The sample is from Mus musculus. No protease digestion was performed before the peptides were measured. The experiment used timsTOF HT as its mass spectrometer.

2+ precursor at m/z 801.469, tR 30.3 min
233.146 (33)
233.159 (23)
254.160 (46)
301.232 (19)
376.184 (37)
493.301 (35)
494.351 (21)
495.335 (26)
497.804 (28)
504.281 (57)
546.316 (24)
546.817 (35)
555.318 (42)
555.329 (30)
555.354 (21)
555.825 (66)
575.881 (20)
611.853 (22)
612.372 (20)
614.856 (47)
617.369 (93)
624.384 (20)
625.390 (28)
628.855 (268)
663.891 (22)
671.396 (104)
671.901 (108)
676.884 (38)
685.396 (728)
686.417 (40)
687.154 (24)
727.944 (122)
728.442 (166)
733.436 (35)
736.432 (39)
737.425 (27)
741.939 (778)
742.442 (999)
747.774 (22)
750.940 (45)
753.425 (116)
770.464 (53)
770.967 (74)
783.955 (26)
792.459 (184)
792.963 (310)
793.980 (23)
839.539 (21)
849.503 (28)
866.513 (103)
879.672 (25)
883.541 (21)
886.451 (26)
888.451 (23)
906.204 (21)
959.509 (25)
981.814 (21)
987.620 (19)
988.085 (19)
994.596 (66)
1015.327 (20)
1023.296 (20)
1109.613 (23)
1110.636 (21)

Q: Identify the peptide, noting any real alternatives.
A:
1. PRKIEEIKDFLLT (confidence 99%)

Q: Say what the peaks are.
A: b12++ isotope = 742.44; b12++ = 741.94; b11++ = 685.40; prec-NH3++ = 792.96; b10++ = 628.86; prec-H2O++ = 792.46; b6 = 753.43; b7 = 866.51; b8 = 994.60; IKDF internal = 504.28; b2 = 254.16; b9++ = 555.32; y6 = 736.43; b11-NH3++ = 676.88; DFL internal = 376.18; y4 = 493.30; b12-NH3++ = 733.44; y2 = 233.15; b8++ = 497.80; y7 = 849.50; b4 = 495.34; b9-H2O++ = 546.32; b9 = 1109.61; b5 = 624.38

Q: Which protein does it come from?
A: Large ribosomal subunit protein eL38 (Rpl38, Q9JJI8), residues 2 to 14.

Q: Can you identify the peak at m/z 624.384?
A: m/z 624.384 is assigned as b5, that is, the first 5 residues (PRKIE), charge 1+.

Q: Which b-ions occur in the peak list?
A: b2, b4, b5, b6, b7, b8, b9, b10, b11 and b12.